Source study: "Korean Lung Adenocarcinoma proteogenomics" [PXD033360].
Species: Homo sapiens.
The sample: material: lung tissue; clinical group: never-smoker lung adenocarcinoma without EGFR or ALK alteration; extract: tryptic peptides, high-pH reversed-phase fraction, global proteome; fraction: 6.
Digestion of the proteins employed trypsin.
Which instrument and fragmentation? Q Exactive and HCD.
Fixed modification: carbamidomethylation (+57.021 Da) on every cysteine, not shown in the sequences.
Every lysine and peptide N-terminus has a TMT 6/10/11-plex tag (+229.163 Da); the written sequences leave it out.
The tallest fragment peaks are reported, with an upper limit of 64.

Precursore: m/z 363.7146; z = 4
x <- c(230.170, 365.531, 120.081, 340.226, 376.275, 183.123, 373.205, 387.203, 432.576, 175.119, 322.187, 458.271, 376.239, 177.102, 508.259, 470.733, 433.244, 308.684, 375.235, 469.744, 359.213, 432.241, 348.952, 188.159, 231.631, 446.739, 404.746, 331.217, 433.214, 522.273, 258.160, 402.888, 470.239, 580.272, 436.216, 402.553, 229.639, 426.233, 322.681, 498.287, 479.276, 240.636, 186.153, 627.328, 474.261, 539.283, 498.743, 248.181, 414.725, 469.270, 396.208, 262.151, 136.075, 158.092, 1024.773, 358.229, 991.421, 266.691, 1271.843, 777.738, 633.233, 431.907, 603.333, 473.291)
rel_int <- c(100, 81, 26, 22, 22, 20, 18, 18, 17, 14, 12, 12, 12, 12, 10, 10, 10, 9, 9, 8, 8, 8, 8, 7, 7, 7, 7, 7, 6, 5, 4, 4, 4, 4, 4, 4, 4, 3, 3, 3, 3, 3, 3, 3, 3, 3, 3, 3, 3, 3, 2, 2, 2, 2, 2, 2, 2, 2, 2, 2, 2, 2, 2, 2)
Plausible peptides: {"EREEFRK": "firm, 99%"}
Modified residues: only the fixed ones
Monoisotopic mass: 1450.8298 Da
Protein match: COX assembly mitochondrial protein homolog (CMC1, Q7Z7K0)
Position in protein: 84-90
Fragment matches: 230.17 (intact tag); 120.08 (imm F); 340.23 (y3++); 376.28 (y1); 387.20 (b4++); 359.21 (b1); 404.75 (y4++); 331.22 (a1); 258.16 (b2++); 322.68 (b3++); 498.29 (b2-NH3); 627.33 (b3-NH3); 469.27 (y5++); 266.69 (y2++)